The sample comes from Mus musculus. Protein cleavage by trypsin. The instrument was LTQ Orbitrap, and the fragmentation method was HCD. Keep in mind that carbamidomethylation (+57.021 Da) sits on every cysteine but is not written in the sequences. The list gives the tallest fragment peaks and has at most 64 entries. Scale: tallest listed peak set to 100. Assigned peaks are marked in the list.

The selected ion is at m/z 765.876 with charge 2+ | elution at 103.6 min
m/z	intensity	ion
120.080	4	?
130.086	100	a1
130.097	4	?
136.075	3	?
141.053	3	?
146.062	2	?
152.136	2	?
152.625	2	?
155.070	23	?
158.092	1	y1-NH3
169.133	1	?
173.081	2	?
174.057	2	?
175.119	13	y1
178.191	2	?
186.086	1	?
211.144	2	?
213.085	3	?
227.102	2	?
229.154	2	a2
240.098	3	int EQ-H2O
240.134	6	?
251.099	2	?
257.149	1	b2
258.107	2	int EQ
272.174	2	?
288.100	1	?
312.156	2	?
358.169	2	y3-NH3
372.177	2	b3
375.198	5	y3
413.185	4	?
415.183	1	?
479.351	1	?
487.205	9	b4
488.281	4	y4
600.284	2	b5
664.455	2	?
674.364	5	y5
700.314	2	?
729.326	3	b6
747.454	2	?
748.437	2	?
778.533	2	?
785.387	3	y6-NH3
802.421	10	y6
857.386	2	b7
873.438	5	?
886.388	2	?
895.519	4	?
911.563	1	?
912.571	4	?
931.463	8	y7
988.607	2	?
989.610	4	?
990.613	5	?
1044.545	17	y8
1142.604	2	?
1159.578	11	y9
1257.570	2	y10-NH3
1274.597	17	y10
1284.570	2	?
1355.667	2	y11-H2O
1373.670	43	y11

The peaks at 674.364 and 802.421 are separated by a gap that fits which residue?
The gap amounts to 128.057; the matching residue is glutamine (Q) at residue mass 128.059.

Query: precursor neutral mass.
A neutral mass of 1529.737 Da follows from (m/z − 1.00728) × 2.

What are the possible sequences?
(me2)-EVDDLEQWIAER (90%)